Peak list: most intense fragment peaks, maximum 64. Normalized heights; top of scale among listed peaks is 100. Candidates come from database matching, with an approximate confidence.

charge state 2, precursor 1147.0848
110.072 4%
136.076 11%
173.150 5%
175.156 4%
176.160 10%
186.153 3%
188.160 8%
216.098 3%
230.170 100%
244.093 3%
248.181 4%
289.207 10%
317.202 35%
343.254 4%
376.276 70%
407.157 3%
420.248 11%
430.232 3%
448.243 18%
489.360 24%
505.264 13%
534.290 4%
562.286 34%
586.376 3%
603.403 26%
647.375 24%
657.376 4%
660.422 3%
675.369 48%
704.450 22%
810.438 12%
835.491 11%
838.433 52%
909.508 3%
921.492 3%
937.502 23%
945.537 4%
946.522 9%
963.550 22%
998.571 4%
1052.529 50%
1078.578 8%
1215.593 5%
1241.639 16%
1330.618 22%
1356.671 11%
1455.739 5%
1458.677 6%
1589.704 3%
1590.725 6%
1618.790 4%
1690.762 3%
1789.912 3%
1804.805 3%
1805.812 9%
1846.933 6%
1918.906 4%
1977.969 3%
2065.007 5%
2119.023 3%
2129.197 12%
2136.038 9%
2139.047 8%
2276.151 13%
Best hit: [TMT6plex]-SMGGLYVDYDQMTNIK[TMT6plex]
Probability: 99%
Next best: none found
PTMs: a TMT 6/10/11-plex tag on the N-terminus and a TMT 6/10/11-plex tag on K16
Elemental formula: C95[13C]8H163N21[15N]2O31S2
Matched intensity: 84%
Backbone bonds with an ion: 15 of 15
Order taken from the database: none
Peak assignments: imm. Y at 136.076, TN internal at 216.098, tag ion at 230.170, DQ internal at 244.093, a1 at 289.207, b1 at 317.202, y1 at 376.276, YDQ internal at 407.157, a2 at 420.248, b2-H2O at 430.232, b2 at 448.243, y2 at 489.360, b3 at 505.264, a4 at 534.290, b4 at 562.286, y3-NH3 at 586.376, y3 at 603.403, a5 at 647.375, b5 at 675.369, y4 at 704.450, a6 at 810.438, y5 at 835.491, b6 at 838.433, a7 at 909.508, b7 at 937.502, y6-H2O at 945.537, y6-NH3 at 946.522, y6 at 963.550, b8 at 1052.529, y7 at 1078.578, b9 at 1215.593, y8 at 1241.639, b10 at 1330.618, y9 at 1356.671, y10 at 1455.739, b11 at 1458.677, b12 at 1589.704, y11 at 1618.790, b13 at 1690.762, b14 at 1804.805

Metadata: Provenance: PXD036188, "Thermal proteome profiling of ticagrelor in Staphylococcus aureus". Source organism: Staphylococcus aureus. Conditions of this sample: tmt mix: ticagrelor doses and temperatures (2D thermal proteome profiling). Proteolytic enzyme: trypsin. Acquisition was done on Q Exactive.